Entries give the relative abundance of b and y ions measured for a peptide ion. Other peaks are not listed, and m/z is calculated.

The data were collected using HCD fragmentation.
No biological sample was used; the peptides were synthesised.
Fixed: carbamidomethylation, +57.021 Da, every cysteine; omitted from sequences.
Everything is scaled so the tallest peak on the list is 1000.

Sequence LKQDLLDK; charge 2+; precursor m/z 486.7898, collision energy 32
```
147.113   1000 (y1)
242.186   380 (b2)
262.140   303 (y2)
370.245   116 (b3)
375.224   138 (y3)
430.248   639 (y7++)
488.308   176 (y4)
598.356   149 (b5)
603.335   207 (y5)
731.393   842 (y6)
859.488   289 (y7)
```

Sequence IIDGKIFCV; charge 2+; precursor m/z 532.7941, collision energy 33
```
118.086   172 (y1)
227.175   277 (b2)
278.117   226 (y2)
342.202   39 (b3)
425.185   113 (y3)
527.319   187 (b5)
538.269   26 (y4)
640.403   49 (b6)
666.364   67 (y5)
723.386   211 (y6)
787.471   38 (b7)
838.413   1000 (y7)
951.497   232 (y8)
```

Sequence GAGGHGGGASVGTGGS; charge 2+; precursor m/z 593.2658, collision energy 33
```
106.050   326 (y1)
163.071   304 (y2)
220.093   251 (y3)
321.140   253 (y4)
378.162   444 (y5)
380.168   327 (b5)
437.189   241 (b6)
477.230   143 (y6)
483.723   122 (b13++)
494.211   281 (b7)
512.234   75 (b14++)
551.232   169 (b8)
622.269   499 (b9)
709.301   847 (b10)
808.370   1000 (b11)
865.391   815 (b12)
966.439   399 (b13)
1023.460   152 (b14)
```

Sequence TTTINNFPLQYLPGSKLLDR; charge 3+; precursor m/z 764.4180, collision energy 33
```
175.119   123 (y1)
203.103   102 (b2)
290.146   30 (y2)
304.150   40 (b3)
394.735   26 (y7++)
443.261   179 (y8++)
499.803   80 (y9++)
516.314   30 (y4)
645.364   34 (y11++)
750.433   449 (y13++)
788.462   73 (y7)
823.967   150 (y14++)
880.988   51 (y15++)
885.515   1000 (y8)
938.010   106 (y16++)
998.599   160 (y9)
1161.663   166 (y10)
1289.721   102 (y11)
1402.805   31 (y12)
1499.858   166 (y13)
```

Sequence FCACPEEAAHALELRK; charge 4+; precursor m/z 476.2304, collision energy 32
```
147.113   234 (y1)
208.653   31 (y3++)
303.214   83 (y2)
308.106   838 (b2)
379.143   735 (b3)
416.298   325 (y3)
433.764   706 (y7++)
455.249   452 (y12+++)
469.283   327 (y8++)
504.801   536 (y9++)
539.174   803 (b4)
545.341   232 (y4)
569.322   1000 (y10++)
633.844   330 (y11++)
636.227   134 (b5)
658.425   530 (y5)
682.370   733 (y12++)
729.462   847 (y6)
762.385   48 (y13++)
866.521   254 (y7)
937.558   99 (y8)
1008.595   40 (y9)
```

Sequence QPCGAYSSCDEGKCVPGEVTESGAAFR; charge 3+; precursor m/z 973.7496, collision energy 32
```
175.119   40 (y1)
226.119   11 (b2)
322.187   15 (y2)
386.149   18 (b3)
393.224   15 (y3)
464.262   12 (y4)
469.241   8 (y9++)
521.283   33 (y5)
608.315   110 (y6)
610.799   113 (y12++)
720.780   12 (b13++)
737.358   37 (y7)
804.396   19 (y15++)
838.405   169 (y8)
897.428   15 (y17++)
937.474   105 (y9)
954.941   12 (y18++)
1034.957   15 (y19++)
1066.516   37 (y10)
1078.473   19 (y20++)
1121.989   62 (y21++)
1123.538   115 (y11)
1203.521   66 (y22++)
1220.591   1000 (y12)
1267.550   17 (y24++)
1312.457   26 (b12)
1319.659   81 (y13)
1347.565   23 (y25++)
1479.690   82 (y14)
1664.806   13 (y16)
```

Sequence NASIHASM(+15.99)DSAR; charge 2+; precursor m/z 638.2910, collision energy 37
```
175.119   739 (y1)
186.087   1000 (b2)
273.119   397 (b3)
333.188   747 (y3)
445.693   882 (y8++)
682.282   491 (y6)
753.320   688 (y7)
890.378   572 (y8)
```

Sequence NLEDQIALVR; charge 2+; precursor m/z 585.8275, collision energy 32
```
175.119   239 (y1)
228.134   306 (b2)
274.187   96 (y2)
357.177   131 (b3)
387.271   102 (y3)
458.309   322 (y4)
472.264   31 (y8++)
571.393   200 (y5)
699.451   252 (y6)
814.478   584 (y7)
943.521   1000 (y8)
```